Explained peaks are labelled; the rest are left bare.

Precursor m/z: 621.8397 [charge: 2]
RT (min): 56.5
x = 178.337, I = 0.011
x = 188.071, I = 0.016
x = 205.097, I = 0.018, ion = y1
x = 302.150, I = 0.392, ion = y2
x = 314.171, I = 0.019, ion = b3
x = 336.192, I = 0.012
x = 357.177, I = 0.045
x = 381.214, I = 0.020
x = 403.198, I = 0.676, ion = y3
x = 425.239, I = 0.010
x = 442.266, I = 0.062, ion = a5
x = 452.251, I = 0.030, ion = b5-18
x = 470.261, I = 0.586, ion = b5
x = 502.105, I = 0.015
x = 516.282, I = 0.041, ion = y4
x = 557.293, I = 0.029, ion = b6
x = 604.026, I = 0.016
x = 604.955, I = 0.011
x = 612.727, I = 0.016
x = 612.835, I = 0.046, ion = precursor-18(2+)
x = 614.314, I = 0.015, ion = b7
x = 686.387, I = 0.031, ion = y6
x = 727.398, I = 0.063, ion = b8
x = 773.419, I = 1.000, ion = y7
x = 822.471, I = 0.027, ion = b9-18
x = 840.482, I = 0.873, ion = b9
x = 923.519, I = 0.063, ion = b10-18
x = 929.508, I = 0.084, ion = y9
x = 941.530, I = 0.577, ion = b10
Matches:
#1 EAIGVSGLITPW (very strong)
Bonds covered: 8 of 11
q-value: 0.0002
Protein match: Putative aldehyde dehydrogenase (SAV2122, Q99SD6)
Position in protein: 135-146
Species: Staphylococcus aureus
Neutral mass: 1241.665 Da
Cleavage: one end was not made by the enzyme
Residues the ladder does not order: E1-I3, G4-V5

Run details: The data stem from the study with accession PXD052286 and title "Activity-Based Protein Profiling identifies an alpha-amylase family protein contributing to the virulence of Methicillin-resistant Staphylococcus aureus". The origin of the sample is Staphylococcus aureus. The enzyme used for digestion was trypsin. The peptide ions were fragmented by CID; the mass spectrometer was LTQ Orbitrap.